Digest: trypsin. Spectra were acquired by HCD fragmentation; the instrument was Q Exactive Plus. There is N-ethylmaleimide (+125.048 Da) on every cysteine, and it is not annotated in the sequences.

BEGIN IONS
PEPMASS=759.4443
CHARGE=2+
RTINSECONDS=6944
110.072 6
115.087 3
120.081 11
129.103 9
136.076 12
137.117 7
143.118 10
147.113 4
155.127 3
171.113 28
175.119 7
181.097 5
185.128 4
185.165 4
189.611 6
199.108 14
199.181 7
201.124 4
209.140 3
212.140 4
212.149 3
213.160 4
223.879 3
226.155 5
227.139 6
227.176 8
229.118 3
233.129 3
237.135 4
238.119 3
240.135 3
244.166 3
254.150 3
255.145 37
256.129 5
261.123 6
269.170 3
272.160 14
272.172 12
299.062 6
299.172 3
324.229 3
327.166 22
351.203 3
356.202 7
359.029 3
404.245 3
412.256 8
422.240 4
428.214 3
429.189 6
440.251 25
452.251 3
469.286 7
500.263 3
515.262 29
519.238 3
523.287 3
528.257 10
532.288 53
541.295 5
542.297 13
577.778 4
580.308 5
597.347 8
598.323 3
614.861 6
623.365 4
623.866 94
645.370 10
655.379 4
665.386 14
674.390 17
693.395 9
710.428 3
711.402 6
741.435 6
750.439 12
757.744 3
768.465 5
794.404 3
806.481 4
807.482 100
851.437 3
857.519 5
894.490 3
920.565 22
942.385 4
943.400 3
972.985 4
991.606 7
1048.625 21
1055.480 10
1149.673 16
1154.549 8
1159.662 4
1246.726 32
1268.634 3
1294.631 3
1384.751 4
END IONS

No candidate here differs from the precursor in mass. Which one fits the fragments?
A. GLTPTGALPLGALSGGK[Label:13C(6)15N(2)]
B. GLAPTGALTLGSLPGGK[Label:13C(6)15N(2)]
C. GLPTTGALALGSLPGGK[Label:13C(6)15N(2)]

A.

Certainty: confident, 99%
Matched peaks: 137.117 [y1-H2O+], 143.118 [a2+], 155.127 [y1+], 171.113 [b2+], 181.097 [internal TP-H2O], 185.128 [internal AL], 199.108 [internal TP], 201.124 [internal LS], 212.149 [y2+], 238.119 [internal PTG-H2O], 244.166 [a3+], 254.150 [b3-H2O+], 256.129 [internal PTG], 269.170 [y3+], 272.160 [b3+], 324.229 [internal LPL], 327.166 [internal PTGA], 351.203 [b4-H2O+], 356.202 [y4+], 404.245 [y9++], 440.251 [internal PTGAL], 452.251 [b5-H2O+], 469.286 [y5+], 580.308 [b7-H2O+], 597.347 [y7+], 598.323 [b7+], 614.861 [y14-H2O++], 623.866 [y14++], 665.386 [y15-H2O++], 674.390 [y15++], 693.395 [b8-H2O+], 710.428 [y8+], 711.402 [b8+], 750.439 [precursor-H2O++], 807.482 [y9+], 920.565 [y10+], 991.606 [y11+], 1048.625 [y12+], 1149.673 [y13+], 1246.726 [y14+]